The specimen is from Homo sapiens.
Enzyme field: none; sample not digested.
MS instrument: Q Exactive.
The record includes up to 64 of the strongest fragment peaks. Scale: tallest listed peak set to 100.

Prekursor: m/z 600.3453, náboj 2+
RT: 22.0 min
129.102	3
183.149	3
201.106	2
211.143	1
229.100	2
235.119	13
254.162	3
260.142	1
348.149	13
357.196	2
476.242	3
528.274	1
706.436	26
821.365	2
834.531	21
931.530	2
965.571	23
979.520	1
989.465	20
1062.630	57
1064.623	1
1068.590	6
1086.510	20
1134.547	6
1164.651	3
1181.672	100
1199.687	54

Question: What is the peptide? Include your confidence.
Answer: HPMKPHRLAL (0.99)

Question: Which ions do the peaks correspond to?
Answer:
* 201.106 = int. PM-CO
* 229.100 = int. PM
* 235.119 = b(2)
* 260.142 = int. MK
* 348.149 = b(3)-H2O
* 357.196 = int. PMK
* 476.242 = b(4)-H2O
* 706.436 = y(6)
* 834.531 = y(7)
* 965.571 = y(8)
* 1062.630 = y(9)
* 1068.590 = b(9)
* 1199.687 = prec

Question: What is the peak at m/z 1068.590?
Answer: The peak at m/z 1068.590 comes from b(9), that is, the first 9 residues (HPMKPHRLA), charge 1+.

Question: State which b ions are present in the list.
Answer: b2 and b9.